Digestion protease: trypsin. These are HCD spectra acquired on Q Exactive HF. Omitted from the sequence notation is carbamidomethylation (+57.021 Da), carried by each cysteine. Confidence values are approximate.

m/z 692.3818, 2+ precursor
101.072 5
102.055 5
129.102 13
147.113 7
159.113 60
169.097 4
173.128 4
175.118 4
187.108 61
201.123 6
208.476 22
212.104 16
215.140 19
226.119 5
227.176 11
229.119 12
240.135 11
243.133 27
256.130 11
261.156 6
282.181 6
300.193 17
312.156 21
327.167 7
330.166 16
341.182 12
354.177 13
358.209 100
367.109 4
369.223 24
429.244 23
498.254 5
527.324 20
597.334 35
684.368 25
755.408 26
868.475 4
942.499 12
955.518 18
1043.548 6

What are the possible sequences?
SVLESIASPAAPNK (0.99)

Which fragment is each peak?
- 358.209: y3
- 187.108: b2
- 159.113: a2
- 597.334: y6
- 243.133: internal-LE
- 755.408: y8
- 684.368: y7
- 429.244: y4
- 312.156: internal-LES-H2O
- 215.140: internal-LE-CO
- 955.518: b10
- 300.193: b3
- 330.166: internal-LES
- 212.104: internal-PN
- 129.102: y1-H2O
- 354.177: internal-AAPN
- 341.182: y3-NH3
- 240.135: internal-PAA
- 256.130: internal-ASP
- 147.113: y1
- 327.167: internal-ASPA
- 282.181: b3-H2O
- 201.123: internal-SI
- 261.156: y2
- 102.055: E immonium
- 498.254: b5-H2O
- 173.128: internal-SI-CO
- 169.097: b2-H2O
- 868.475: y9

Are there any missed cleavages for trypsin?
No, none.